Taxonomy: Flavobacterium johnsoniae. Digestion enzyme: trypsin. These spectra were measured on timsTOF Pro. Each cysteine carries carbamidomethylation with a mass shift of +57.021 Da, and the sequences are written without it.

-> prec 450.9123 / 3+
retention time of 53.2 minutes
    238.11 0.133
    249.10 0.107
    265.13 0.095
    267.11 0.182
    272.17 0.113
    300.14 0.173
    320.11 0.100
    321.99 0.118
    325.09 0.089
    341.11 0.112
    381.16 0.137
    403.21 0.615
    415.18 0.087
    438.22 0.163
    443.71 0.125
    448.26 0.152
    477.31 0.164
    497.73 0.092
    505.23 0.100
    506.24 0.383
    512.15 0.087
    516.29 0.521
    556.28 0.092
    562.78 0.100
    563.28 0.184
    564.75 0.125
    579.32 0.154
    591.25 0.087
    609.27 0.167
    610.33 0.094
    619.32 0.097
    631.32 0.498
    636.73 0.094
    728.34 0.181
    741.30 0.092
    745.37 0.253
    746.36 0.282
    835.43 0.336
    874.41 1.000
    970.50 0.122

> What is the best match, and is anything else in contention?
- LILHENDLMPR, almost certain, 99%

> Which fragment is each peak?
y2 (272.17), y3 (403.21), y4 (516.29), y5 (631.32), y6 (745.37), y7 (874.41), y8++ (506.24), y9++ (562.78), y10++ (619.32), b4 (477.31), b7 (835.43), y6-NH3 (728.34), internal HE-H2O (249.10), internal HE (267.11)

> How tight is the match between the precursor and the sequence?
Using the theoretical m/z of 450.9115, one obtains an error of +1.9 ppm.